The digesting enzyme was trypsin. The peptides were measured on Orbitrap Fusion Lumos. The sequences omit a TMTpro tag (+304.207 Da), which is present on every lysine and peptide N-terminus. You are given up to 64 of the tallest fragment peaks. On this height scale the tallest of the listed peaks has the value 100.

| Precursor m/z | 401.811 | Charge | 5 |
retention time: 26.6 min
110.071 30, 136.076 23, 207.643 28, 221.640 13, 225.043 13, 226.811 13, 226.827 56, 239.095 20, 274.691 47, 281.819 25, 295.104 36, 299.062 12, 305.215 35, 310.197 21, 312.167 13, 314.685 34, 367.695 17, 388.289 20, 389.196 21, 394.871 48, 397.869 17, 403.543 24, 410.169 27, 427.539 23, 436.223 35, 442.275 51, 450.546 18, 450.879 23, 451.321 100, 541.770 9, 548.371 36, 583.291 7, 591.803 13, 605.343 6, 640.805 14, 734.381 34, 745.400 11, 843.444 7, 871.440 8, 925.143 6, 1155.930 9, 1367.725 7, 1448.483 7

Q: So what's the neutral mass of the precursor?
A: 2004.019 Da. Working: subtract the proton mass 1.00728 from the m/z, then multiply by 5.

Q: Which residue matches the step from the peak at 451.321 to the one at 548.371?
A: gap=97.050; residue=proline (P); residue mass=97.053

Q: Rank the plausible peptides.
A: HYEHPNEDMPK
Match probability: 90%

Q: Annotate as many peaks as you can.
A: 110.071 [imm. H], 136.076 [imm. Y], 221.640 [b1++], 274.691 [y2++], 305.215 [cleaved tag], 367.695 [b3++], 436.223 [b4++], 442.275 [b1+], 451.321 [y1+], 541.770 [b6++], 548.371 [y2+], 605.343 [b2+], 734.381 [b3+], 843.444 [a4+], 871.440 [b4+]